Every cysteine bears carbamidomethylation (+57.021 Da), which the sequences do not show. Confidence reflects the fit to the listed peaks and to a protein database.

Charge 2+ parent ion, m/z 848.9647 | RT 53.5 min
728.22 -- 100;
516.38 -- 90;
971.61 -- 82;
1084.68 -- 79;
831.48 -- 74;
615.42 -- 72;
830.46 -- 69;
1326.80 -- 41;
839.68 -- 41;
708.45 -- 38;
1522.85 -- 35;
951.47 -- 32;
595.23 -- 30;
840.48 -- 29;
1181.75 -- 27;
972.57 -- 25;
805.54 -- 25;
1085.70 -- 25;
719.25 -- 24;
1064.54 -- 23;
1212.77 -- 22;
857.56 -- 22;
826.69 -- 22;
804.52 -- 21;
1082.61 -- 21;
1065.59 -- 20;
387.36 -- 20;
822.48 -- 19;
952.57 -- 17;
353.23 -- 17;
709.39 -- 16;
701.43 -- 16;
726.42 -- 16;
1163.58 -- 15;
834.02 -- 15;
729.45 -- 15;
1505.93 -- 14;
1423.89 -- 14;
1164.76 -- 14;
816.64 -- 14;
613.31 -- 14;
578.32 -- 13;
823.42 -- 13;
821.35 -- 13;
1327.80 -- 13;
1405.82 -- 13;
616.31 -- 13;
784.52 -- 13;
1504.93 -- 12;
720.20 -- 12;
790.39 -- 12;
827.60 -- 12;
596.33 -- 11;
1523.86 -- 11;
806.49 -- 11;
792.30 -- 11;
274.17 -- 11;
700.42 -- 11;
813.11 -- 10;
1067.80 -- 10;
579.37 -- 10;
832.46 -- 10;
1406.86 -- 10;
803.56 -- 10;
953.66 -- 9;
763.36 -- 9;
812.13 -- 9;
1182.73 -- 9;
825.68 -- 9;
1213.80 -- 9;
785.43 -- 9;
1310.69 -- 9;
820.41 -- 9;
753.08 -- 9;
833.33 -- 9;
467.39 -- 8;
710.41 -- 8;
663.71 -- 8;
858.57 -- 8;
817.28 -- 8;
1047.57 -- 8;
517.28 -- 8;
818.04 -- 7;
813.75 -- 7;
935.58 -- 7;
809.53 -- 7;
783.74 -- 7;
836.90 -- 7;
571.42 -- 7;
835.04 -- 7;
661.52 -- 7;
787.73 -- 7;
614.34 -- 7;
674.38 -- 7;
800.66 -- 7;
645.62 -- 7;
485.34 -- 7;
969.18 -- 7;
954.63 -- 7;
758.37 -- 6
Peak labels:
274.17  y2
387.36  y3
516.38  y4
615.42  y5
857.56  y7
971.61  y8
1084.68  y9
1212.77  y10
1326.80  y11
728.22  y12^2
784.52  y13^2
485.34  b4
613.31  b5
726.42  b6
1082.61  b9
1181.75  b10
1310.69  b11
1423.89  b12
1522.85  b13
353.23  b3-H2O
708.45  b6-H2O
822.48  b7-H2O
951.47  b8-H2O
1064.54  b9-H2O
1163.58  b10-H2O
1405.82  b12-H2O
1504.93  b13-H2O
1505.93  b13-NH3
839.68  prec-H2O^2
517.28  y4 13C
614.34  b5 13C
616.31  y5 13C
858.57  y7 13C
952.57  b8-H2O 13C
972.57  y8 13C
1085.70  y9 13C
1164.76  b10-H2O 13C
1182.73  b10 13C
1213.80  y10 13C
1327.80  y11 13C
1406.86  b12-H2O 13C
1523.86  b13 13C
Proposed peptide: ELQNQLNEIVELVR
P(correct): 0.99
Theoretical neutral mass: 1695.9155 Da; Precursor mass error: -0.4 ppm; Intensity explained: 58%; Backbone bonds with an ion: 12 of 13; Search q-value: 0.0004

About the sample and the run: The sample: run type: standard; material: synthetic tryptic peptide pool. The spectra come from Orbitrap Fusion ETD, and fragmentation was by CID. Fragment m/z values are accurate only to about 0.5. The peptides are synthetic standards.